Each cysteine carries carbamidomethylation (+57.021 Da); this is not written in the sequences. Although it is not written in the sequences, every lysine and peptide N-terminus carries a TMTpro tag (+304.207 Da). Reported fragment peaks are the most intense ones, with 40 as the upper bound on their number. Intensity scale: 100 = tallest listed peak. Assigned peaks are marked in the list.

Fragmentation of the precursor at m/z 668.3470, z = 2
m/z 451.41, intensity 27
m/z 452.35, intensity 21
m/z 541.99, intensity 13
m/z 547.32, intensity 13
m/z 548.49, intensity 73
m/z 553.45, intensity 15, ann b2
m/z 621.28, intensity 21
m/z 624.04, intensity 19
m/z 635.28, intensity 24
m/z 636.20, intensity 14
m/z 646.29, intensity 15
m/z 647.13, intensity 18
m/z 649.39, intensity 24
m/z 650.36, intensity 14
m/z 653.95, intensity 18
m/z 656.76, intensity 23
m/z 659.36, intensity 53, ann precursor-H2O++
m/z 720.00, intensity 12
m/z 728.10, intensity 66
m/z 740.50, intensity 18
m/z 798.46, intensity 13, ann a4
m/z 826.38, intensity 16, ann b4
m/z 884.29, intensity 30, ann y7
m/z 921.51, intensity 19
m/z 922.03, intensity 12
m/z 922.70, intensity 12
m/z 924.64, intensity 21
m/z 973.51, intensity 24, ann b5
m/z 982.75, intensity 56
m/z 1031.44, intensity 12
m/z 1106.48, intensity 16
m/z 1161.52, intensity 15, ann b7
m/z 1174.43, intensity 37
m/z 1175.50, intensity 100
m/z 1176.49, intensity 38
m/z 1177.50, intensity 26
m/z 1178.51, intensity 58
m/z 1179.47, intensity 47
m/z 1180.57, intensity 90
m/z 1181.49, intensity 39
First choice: FTSWFMGR (probable)
Theoretical neutral mass: 1334.6766 Da
Share of listed intensity explained: 14%
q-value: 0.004
Protein's organism: Mus musculus
Neutral mass: 1334.679 Da

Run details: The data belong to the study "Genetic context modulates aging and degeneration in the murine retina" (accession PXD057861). The sample is from Mus musculus. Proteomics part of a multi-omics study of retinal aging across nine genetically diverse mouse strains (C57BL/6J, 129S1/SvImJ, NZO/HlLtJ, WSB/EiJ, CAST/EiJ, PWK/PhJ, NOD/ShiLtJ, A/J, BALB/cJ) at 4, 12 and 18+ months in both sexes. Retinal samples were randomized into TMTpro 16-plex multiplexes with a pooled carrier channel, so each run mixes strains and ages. Recorded for this sample: material: retina; mixed conditions: nine mouse strains at 4, 12 and 18 months, both sexes, plus pooled carrier channel. Proteins were subjected to digestion with trypsin. Data were collected with CID fragmentation on Orbitrap Eclipse. Low-resolution MS/MS; allow 0.5 m/z on fragment masses.